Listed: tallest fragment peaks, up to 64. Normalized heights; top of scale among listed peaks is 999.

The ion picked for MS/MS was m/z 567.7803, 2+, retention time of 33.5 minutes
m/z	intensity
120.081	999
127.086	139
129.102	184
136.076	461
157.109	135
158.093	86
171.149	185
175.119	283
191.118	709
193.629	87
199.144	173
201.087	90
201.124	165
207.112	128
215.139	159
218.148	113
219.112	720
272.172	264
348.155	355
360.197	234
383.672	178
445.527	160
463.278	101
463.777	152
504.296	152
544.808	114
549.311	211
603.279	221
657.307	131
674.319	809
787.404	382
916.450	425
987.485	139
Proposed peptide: FAEIANEQGR
Reliability: confident, 99%
Formula: C48H75N15O17; Error: -0.4 ppm; Bond coverage: 7 of 9; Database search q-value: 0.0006; Species: Salpingoeca rosetta
Peaks accounted for:
120.081	999	Imm-F
127.086	139	?
129.102	184	?
136.076	461	?
157.109	135	y1-18
158.093	86	y1-17
171.149	185	?
175.119	283	y1
191.118	709	a2
193.629	87	?
199.144	173	?
201.087	90	int AE
201.124	165	?
207.112	128	?
215.139	159	?
218.148	113	?
219.112	720	b2
272.172	264	?
348.155	355	b3
360.197	234	y3
383.672	178	?
445.527	160	?
463.278	101	?
463.777	152	?
504.296	152	?
544.808	114	?
549.311	211	?
603.279	221	y5
657.307	131	?
674.319	809	y6
787.404	382	y7
916.450	425	y8
987.485	139	y9

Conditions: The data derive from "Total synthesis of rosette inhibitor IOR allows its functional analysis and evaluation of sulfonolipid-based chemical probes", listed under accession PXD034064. Photoaffinity probe (7.5 µM) labelling with UV crosslinking, then click chemistry to biotin-TAMRA. Streptavidin enrichment with on-bead trypsin/Lys-C digestion, or in-gel digestion. Nano-LC on a 50 cm C18 column, DDA on Q Exactive Plus/HF. Proteolysis was carried out with trypsin.